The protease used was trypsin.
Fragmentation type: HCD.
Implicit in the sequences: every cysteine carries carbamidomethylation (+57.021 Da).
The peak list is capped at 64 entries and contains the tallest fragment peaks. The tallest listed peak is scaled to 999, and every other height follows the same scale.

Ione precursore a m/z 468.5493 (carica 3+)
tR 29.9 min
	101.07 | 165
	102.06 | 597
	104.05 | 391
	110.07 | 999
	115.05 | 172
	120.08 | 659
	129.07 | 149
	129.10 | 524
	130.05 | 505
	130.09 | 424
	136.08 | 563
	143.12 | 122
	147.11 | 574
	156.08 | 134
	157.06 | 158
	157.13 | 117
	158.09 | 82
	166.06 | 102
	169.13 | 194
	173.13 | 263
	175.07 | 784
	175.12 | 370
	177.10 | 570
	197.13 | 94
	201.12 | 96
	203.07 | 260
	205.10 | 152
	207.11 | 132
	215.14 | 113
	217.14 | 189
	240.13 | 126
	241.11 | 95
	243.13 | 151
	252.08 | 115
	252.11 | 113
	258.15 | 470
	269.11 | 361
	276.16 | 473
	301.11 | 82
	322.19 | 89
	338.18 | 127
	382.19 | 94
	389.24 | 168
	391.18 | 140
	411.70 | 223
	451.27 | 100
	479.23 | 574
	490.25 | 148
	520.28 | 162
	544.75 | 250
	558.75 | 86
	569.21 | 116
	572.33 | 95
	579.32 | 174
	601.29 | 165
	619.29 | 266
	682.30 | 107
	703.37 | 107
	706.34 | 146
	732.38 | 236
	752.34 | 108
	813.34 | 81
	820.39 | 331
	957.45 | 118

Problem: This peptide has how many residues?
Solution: Residue count: 12.

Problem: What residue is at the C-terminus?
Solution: K, that is, lysine.

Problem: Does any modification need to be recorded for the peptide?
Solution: No, there is none to report.

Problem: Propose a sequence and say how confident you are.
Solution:
* DSLMHNGEMLEK (confident)

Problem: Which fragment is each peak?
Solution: 102.06 is imm E | 104.05 is imm M | 110.07 is imm H | 129.10 is y1-H2O | 130.09 is y1-NH3 | 147.11 is y1 | 175.07 is a2 | 203.07 is b2 | 258.15 is y2-H2O | 276.16 is y2 | 301.11 is int NGE | 382.19 is int LMH | 389.24 is y3 | 479.23 is y8++ | 520.28 is y4 | 544.75 is y9++ | 601.29 is y10++ | 706.34 is y6 | 820.39 is y7 | 957.45 is y8

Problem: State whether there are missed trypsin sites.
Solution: The peptide contains none.

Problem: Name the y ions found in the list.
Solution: y1, y2, y3, y4, y6, y7, y8, y9 and y10.

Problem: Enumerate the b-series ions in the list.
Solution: b2.

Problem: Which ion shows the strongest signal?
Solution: m/z 110.07 represents imm H, namely the immonium ion of histidine.